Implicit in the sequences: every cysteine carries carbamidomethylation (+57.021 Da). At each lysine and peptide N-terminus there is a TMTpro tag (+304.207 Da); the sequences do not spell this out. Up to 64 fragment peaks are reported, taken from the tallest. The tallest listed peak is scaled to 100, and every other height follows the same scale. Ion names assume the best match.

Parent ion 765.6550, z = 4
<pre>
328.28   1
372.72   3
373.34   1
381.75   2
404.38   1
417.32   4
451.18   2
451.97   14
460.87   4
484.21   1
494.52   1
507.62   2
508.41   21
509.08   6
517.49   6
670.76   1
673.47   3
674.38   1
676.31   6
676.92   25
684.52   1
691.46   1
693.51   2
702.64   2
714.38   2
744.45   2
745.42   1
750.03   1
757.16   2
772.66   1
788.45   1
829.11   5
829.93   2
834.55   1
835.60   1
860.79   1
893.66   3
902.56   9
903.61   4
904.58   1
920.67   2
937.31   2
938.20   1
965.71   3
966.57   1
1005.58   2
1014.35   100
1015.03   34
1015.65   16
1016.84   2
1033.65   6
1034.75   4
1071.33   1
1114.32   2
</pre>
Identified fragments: [(1014.35, "y20 2+"), (508.41, "b8-H2O 2+"), (1015.65, "b8-H2O"), (451.97, "b7-H2O 2+"), (902.56, "b7-H2O"), (517.49, "b2"), (1033.65, "b8"), (829.11, "y16 2+"), (903.61, "b7-H2O M+1"), (1034.75, "b8 M+1"), (673.47, "b4-H2O"), (965.71, "y19 2+"), (893.66, "y17 2+"), (937.31, "y18 2+"), (920.67, "b7"), (1016.84, "b8-H2O M+1"), (744.45, "b5-H2O"), (745.42, "b5-H2O M+1"), (674.38, "b4-H2O M+1")]
Rank 1: VLSSAASLPGSELPSSRPEGSQGGELSR
Conf.: good, 90%
PTMs: only the fixed ones
Chemical formula: C122[13C]7H216N36[15N]2O47
Theoretical neutral mass: 3058.5856 Da
Precursor error: +1.7 ppm
Intensity explained: 63%
Backbone bonds with an ion: 7 of 27
Species: Homo sapiens
Measured neutral mass: 3058.591 Da
Stretches of unproven order: V1-L2, S3-S7, L13-R28

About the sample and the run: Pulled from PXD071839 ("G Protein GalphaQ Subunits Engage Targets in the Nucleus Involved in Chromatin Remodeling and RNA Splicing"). The sample material stems from Homo sapiens. Protein digestion was performed with trypsin. Measured on Orbitrap Fusion (CID). MS2 resolution: low (0.5 m/z tolerance).